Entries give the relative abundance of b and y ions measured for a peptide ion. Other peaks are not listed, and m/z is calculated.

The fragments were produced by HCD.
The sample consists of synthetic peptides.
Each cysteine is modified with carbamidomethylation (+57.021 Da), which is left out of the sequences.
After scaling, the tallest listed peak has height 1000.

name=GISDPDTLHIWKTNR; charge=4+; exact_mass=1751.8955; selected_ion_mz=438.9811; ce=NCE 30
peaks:
171.113 / 210 (b2),
175.119 / 51 (y1),
258.145 / 10 (b3),
259.656 / 10 (y4^2+),
289.162 / 34 (y2),
352.696 / 67 (y5^2+),
390.210 / 160 (y3),
409.238 / 60 (y6^2+),
455.238 / 105 (b12^3+),
460.918 / 1000 (y11^3+),
477.767 / 280 (y7^2+),
499.260 / 11 (y12^3+),
518.305 / 217 (y4),
534.309 / 87 (y8^2+),
584.833 / 379 (y9^2+),
642.346 / 681 (y10^2+),
682.354 / 75 (b12^2+),
690.873 / 848 (y11^2+),
704.384 / 524 (y5),
748.386 / 24 (y12^2+),
817.468 / 241 (y6),
954.527 / 159 (y7),
1067.611 / 10 (y8),
1168.659 / 13 (y9)
$$$$

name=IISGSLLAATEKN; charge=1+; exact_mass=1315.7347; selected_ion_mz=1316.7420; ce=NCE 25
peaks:
458.261 / 470 (b5),
491.246 / 360 (y4),
562.283 / 962 (y5),
571.345 / 585 (b6),
633.320 / 1000 (y6),
684.429 / 499 (b7),
746.404 / 494 (y7),
755.466 / 787 (b8),
826.503 / 865 (b9),
927.551 / 321 (b10),
1003.542 / 276 (y10),
1056.594 / 660 (b11),
1090.574 / 679 (y11),
1184.688 / 473 (b12)
$$$$

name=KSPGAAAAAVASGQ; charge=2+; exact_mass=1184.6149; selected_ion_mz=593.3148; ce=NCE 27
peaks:
147.076 / 1000 (y1),
204.098 / 929 (y2),
216.134 / 139 (b2),
291.130 / 713 (y3),
313.187 / 35 (b3),
327.682 / 21 (b8^2+),
362.167 / 527 (y4),
370.208 / 6 (b4),
412.735 / 238 (b10^2+),
441.246 / 69 (b5),
448.253 / 157 (b11^2+),
461.235 / 171 (y5),
491.769 / 50 (b12^2+),
512.283 / 87 (b6),
520.280 / 25 (b13^2+),
532.273 / 99 (y6),
583.320 / 136 (b7),
603.310 / 62 (y7),
654.357 / 155 (b8),
674.347 / 26 (y8),
725.394 / 352 (b9),
745.384 / 23 (y9),
824.462 / 619 (b10),
873.442 / 4 (y11),
895.500 / 579 (b11),
970.495 / 107 (y12),
982.532 / 359 (b12),
1039.553 / 260 (b13),
1057.527 / 6 (y13)
$$$$

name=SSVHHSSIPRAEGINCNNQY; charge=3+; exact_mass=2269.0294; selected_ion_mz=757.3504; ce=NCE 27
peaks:
182.081 / 180 (y1),
310.140 / 166 (y2),
361.664 / 26 (b7^2+),
411.199 / 132 (b4),
418.206 / 56 (b8^2+),
424.183 / 55 (y3),
544.783 / 63 (b10^2+),
548.258 / 124 (b5),
580.302 / 33 (b11^2+),
635.290 / 60 (b6),
644.823 / 276 (b12^2+),
673.334 / 206 (b13^2+),
718.323 / 26 (y12^2+),
722.322 / 61 (b7),
729.876 / 1000 (b14^2+),
786.898 / 975 (b15^2+),
812.299 / 25 (y6),
835.406 / 92 (b8),
866.913 / 348 (b16^2+),
923.934 / 683 (b17^2+),
932.458 / 77 (b9),
980.956 / 691 (b18^2+),
1044.985 / 245 (b19^2+)
$$$$